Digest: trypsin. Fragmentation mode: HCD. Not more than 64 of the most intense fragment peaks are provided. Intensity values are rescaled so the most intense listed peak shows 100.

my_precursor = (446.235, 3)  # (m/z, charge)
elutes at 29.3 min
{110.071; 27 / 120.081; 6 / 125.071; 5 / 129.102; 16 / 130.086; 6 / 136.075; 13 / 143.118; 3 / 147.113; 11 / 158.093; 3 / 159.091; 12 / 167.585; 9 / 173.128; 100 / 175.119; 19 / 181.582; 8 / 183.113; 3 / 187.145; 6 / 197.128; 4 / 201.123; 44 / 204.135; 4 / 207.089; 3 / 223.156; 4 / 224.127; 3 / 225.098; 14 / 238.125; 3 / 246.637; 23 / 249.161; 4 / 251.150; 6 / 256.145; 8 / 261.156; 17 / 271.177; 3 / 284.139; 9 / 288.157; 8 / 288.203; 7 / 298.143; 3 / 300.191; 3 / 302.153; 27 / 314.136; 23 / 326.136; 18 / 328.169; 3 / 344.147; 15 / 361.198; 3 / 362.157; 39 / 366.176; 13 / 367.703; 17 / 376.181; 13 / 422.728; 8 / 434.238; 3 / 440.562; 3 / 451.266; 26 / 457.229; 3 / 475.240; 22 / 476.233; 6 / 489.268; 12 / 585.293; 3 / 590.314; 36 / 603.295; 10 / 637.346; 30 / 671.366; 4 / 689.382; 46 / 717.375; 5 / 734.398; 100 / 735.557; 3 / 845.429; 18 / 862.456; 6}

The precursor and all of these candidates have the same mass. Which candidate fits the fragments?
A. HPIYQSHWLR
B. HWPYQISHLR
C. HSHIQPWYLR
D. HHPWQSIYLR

HSHIQPWYLR, listed as C. How many b and y ions match? 2 for A, 2 for B, 14 for C and 3 for D.

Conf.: 99%
Ions assigned: 734.398 -> y5, 362.157 -> b3, 637.346 -> y4, 302.153 -> b5(2+), 110.071 -> immonium H, 451.266 -> y3, 475.240 -> b4, 175.119 -> y1, 845.429 -> y6-NH3, 367.703 -> y5(2+), 344.147 -> b3-H2O, 225.098 -> b2, 136.075 -> immonium Y, 159.091 -> immonium W, 603.295 -> b5, 284.139 -> int. PW, 256.145 -> int. PW-CO, 181.582 -> b3(2+), 288.203 -> y2, 251.150 -> int. HI, 862.456 -> y6, 717.375 -> y5-NH3, 223.156 -> int. HI-CO, 271.177 -> y2-NH3, 238.125 -> b4(2+), 434.238 -> y3-NH3, 457.229 -> b4-H2O, 158.093 -> y1-NH3, 585.293 -> b5-H2O, 440.562 -> prec-NH3(3+), 207.089 -> b2-H2O
Further peaks fit a co-eluting peptide: SIVTLDGGK, 2+, precursor 445.25. Ions: 147.113 -> y1, 201.123 -> b2, 204.135 -> y2, 261.156 -> y3, 300.191 -> b3, 376.181 -> y4, 489.268 -> y5, 590.314 -> y6, 689.382 -> y7